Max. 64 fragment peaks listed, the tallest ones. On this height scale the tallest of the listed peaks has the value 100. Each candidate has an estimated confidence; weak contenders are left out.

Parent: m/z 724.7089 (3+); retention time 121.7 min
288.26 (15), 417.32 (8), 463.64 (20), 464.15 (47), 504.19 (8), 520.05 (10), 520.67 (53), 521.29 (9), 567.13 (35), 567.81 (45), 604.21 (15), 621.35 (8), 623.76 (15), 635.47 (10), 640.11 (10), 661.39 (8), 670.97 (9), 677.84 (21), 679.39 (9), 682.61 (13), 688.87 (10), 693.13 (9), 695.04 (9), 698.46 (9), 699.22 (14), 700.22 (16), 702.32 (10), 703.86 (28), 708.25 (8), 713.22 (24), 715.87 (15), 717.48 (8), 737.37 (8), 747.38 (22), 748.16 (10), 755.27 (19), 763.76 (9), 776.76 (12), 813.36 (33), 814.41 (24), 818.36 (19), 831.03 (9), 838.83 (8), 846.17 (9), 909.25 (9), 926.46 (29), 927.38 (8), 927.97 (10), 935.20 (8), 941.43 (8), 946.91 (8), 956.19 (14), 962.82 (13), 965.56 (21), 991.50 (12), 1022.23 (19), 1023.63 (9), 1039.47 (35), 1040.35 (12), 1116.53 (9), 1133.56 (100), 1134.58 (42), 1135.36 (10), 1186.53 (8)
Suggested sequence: NM(ox)PNLLNILPAFANESELR (secure, 99%)
Modifications: oxidation on M2
Formula: C95H154N26O30S
Calculated monoisotopic mass: 2171.1045 Da
Mass error: +0.2 ppm
Bond coverage: 11 of 18
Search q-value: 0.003
From protein: inorganic diphosphatase (ppa, B1X5Q4)
Stretches of unproven order: N1-M2, P3-L6, P10-A11, N14-E15, L18-R19
Peak identities: 288.26 is y2; 417.32 is y3; 504.19 is y4; 520.67 is b9^2; 567.13 is y10^2; 623.76 is y11^2; 677.84 is b12^2; 737.37 is y13^2; 747.38 is y6; 813.36 is b7; 818.36 is y7; 926.46 is b8; 927.38 is b8+i; 956.19 is y17^2; 965.56 is y8; 1039.47 is b9; 1040.35 is b9+i; 1116.53 is y10-NH3; 1133.56 is y10; 1134.58 is y10+i

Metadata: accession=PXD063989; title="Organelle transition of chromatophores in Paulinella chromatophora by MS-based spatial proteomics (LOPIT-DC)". organism=Paulinella chromatophora. Experimental condition: material: cells; channels: 10 differential centrifugation fractions plus whole cell lysate. Digestion enzyme: trypsin. Instrument: Orbitrap Fusion Lumos (fragmentation by CID). Fragment m/z values are accurate only to about 0.5.